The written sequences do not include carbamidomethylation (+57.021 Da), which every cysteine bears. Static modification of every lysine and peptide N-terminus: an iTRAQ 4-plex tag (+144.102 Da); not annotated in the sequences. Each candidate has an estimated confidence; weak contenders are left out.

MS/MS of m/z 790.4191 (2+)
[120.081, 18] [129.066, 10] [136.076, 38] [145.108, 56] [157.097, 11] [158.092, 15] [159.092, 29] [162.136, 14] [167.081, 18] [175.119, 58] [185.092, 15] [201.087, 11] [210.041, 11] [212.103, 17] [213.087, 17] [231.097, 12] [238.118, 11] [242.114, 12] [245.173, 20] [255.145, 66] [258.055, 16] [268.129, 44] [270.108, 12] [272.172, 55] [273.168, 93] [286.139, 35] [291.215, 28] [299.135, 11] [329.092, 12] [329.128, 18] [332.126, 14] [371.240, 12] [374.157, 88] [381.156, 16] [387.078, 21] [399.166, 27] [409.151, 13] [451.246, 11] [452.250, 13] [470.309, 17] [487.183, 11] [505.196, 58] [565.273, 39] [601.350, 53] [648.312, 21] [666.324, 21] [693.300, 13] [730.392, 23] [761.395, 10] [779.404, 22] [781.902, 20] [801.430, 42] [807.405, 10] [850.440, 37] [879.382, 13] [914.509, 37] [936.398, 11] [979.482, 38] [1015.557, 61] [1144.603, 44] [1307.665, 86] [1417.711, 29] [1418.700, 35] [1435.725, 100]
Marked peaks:
m/z 175.119: y1
m/z 272.172: y2
m/z 371.240: y3
m/z 470.309: y4
m/z 601.350: y5
m/z 730.392: y6
m/z 801.430: y7
m/z 914.509: y8
m/z 1015.557: y9
m/z 1144.603: y10
m/z 1307.665: y11
m/z 273.168: b1
m/z 565.273: b3
m/z 666.324: b4
m/z 779.404: b5
m/z 850.440: b6
m/z 979.482: b7
m/z 158.092: y1-NH3
m/z 255.145: y2-NH3
m/z 648.312: b4-H2O
m/z 761.395: b5-H2O
m/z 245.173: a1
m/z 781.902: prec-NH3^2
m/z 201.087: int(AE)
m/z 213.087: int(ET-H2O)
m/z 231.097: int(ET)
m/z 332.126: int(AEM)
m/z 136.076: Imm-Y
m/z 145.108: whole tag
Proposed peptide: QYETLAEMVVPR
Chance of being right: 0.99
Theoretical neutral mass: 1578.8198 Da
Error: +2.5 ppm
Bonds covered: 11 of 11
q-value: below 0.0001
Measured neutral mass: 1578.824 Da
Order taken from the database: none

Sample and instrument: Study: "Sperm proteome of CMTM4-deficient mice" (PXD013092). Organism: Mus musculus. Recorded for this sample: material: sperm; itraq mix: Cmtm4 knockout and wild type. Digestion: trypsin. Instrument: Q Exactive.